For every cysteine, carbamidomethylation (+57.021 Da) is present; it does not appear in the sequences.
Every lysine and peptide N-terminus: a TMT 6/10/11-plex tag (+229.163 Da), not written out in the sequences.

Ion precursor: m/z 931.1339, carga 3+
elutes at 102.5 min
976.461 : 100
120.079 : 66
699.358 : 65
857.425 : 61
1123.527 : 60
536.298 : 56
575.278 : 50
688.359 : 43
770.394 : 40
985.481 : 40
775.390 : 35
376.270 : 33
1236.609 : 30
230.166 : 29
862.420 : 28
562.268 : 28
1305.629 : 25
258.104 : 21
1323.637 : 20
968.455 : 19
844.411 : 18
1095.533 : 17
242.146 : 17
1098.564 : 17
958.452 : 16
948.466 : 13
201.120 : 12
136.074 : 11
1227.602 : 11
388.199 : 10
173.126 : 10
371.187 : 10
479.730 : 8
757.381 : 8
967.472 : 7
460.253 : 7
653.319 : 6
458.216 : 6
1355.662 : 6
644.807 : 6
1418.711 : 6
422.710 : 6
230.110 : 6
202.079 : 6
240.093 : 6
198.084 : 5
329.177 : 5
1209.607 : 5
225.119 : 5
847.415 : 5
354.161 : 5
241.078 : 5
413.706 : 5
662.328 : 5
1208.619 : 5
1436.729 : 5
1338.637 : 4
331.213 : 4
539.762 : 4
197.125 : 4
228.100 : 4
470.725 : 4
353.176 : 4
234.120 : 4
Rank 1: TEDLSSNFLSLQEIQSAYCK - confident
Monoisotopic mass: 2790.4152 Da
Share of listed intensity explained: 89%
Species: Mus musculus
Precursor neutral mass: 2790.380 Da
Assignments: 120.079 is imm F; 136.074 is imm Y; 173.126 is internal-LS-CO; 201.120 is internal-LS; 202.079 is internal-SN; 230.110 is internal-QE-CO; 230.166 is cleaved tag; 240.093 is internal-QE-H2O; 242.146 is internal-LQ; 258.104 is internal-QE; 329.177 is internal-SLQ; 331.213 is b1; 353.176 is internal-LQE-H2O; 371.187 is internal-LQE; 376.270 is y1; 458.216 is internal-SLQE; 460.253 is b2; 536.298 is y2; 575.278 is b3; 688.359 is b4; 699.358 is y3; 757.381 is b5-H2O; 770.394 is y4; 775.390 is b5; 844.411 is b6-H2O; 857.425 is y5; 862.420 is b6; 948.466 is a7; 958.452 is b7-H2O; 967.472 is y6-H2O; 968.455 is y6-NH3; 976.461 is b7; 985.481 is y6; 1095.533 is a8; 1098.564 is y7; 1123.527 is b8; 1208.619 is a9; 1227.602 is y8; 1236.609 is b9; 1305.629 is b10-H2O; 1323.637 is b10; 1338.637 is y9-NH3; 1355.662 is y9; 1418.711 is b11-H2O; 1436.729 is b11

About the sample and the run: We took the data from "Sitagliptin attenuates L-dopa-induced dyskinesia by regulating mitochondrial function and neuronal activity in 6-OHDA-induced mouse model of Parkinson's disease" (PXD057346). The sample under study is from Mus musculus. Recorded for this sample: run type: fraction series; material: striatum; mixed conditions: vehicle + L-dopa and sitagliptin + L-dopa; fraction: fraction 05. Cleaved with trypsin. The peptide ions were fragmented by HCD; the mass spectrometer was Orbitrap Exploris 240.